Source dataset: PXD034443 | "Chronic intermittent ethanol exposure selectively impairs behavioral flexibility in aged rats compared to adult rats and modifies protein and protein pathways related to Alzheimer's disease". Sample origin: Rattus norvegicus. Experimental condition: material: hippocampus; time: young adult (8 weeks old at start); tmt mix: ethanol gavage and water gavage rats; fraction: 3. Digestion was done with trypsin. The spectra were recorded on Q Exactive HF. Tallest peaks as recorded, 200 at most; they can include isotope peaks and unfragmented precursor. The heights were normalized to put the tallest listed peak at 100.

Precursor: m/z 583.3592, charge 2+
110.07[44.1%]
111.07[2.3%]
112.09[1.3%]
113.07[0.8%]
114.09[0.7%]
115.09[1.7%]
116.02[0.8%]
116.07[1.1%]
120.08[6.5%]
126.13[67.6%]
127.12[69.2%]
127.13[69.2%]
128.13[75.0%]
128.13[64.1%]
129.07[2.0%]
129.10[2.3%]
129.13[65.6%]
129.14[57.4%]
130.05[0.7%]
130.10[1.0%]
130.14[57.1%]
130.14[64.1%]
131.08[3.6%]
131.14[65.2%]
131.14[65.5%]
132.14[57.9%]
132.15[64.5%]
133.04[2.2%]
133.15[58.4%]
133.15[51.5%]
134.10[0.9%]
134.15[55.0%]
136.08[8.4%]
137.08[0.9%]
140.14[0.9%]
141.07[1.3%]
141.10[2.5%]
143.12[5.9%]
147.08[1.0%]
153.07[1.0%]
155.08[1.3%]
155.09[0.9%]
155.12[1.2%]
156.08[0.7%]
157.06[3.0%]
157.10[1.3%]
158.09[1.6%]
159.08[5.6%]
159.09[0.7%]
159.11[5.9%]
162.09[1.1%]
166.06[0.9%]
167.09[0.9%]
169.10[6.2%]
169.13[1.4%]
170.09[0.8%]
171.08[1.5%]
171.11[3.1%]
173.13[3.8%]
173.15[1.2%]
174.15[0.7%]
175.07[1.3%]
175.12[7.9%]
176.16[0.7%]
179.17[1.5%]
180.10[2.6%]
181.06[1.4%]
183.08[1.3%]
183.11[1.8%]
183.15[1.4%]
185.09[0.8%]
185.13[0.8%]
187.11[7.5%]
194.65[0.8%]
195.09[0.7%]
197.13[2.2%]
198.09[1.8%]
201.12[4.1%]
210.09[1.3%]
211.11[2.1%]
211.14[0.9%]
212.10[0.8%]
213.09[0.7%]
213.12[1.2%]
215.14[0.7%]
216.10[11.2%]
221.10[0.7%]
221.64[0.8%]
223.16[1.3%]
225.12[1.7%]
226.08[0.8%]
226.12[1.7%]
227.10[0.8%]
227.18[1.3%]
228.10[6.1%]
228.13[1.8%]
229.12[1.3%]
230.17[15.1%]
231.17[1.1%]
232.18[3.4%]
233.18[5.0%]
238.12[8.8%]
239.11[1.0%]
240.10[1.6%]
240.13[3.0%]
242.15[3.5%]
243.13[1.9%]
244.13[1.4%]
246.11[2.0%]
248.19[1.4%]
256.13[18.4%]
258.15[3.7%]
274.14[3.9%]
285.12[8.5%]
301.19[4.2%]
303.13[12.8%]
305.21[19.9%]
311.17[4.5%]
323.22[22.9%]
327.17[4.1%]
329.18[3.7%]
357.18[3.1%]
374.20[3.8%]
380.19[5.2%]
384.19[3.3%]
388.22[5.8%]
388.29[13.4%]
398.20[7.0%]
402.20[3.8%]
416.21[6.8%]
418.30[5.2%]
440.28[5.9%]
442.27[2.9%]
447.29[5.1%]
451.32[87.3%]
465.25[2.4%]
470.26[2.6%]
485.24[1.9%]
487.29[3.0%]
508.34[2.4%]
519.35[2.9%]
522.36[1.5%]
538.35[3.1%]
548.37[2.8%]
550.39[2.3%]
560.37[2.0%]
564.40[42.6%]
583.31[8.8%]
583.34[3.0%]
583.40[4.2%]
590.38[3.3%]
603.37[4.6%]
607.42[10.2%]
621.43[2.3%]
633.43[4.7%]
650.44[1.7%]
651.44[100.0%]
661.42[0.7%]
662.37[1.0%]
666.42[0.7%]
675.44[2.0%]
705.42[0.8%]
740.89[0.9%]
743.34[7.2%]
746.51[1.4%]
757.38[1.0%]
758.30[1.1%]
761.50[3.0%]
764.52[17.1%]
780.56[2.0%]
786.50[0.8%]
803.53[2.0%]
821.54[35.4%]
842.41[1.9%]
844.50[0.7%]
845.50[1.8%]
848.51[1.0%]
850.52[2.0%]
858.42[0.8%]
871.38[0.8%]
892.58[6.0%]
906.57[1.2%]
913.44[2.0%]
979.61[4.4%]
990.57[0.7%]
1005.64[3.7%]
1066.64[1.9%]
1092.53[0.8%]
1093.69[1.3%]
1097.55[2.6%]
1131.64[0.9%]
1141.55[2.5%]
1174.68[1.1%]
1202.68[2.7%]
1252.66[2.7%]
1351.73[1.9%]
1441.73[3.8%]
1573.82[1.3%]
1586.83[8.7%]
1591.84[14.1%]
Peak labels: y1 at 451.32; y2 at 564.40; y3 at 651.44; y4 at 764.52; y5 at 821.54; y6 at 892.58; y7 at 979.61; y8 at 1066.64; b2 at 187.11; b3 at 274.14; b5 at 402.20; y3-H2O at 633.43; y4-H2O at 746.51; y5-H2O at 803.53; b2-H2O at 169.10; b3-H2O at 256.13; b4-H2O at 327.17; b5-H2O at 384.19; a2 at 159.11; a5 at 374.20; internal AG at 129.07; internal SA-CO at 131.08; internal SA-H2O at 141.07; internal GL-CO at 143.12; internal SS-CO at 147.08; internal SS-H2O at 157.06; internal SA at 159.08; internal GL at 171.11; internal LS-CO at 173.13; internal SS at 175.07; internal LS-H2O at 183.11; internal SAG-H2O at 198.09; internal LS at 201.12; internal SAG at 216.10; internal SSA-H2O at 228.10; internal GLS-H2O at 240.13; internal AGL at 242.15; internal SSA at 246.11; internal GLS at 258.15; internal SSAG at 303.13; internal SAGL at 329.18; whole tag at 305.21; reporter at 126.13; reporter at 127.12; reporter at 127.13; reporter at 128.13; reporter at 128.13; reporter at 129.13; reporter at 129.14; reporter at 130.14; reporter at 130.14; reporter at 131.14; reporter at 131.14; reporter at 132.14; reporter at 132.15; reporter at 133.15; reporter at 133.15; reporter at 134.15
Peptide: VSSAGLSLK[TMTpro] (confident)
Modifications: a TMTpro tag on K9
Elemental formula: C45[13C]7H93N11[15N]2O16
Monoisotopic mass: 1164.7039 Da
Matched intensity: 78%
Bonds covered: 8 of 8
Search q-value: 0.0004
Taxon: Rattus norvegicus
Measured neutral mass: 1164.704 Da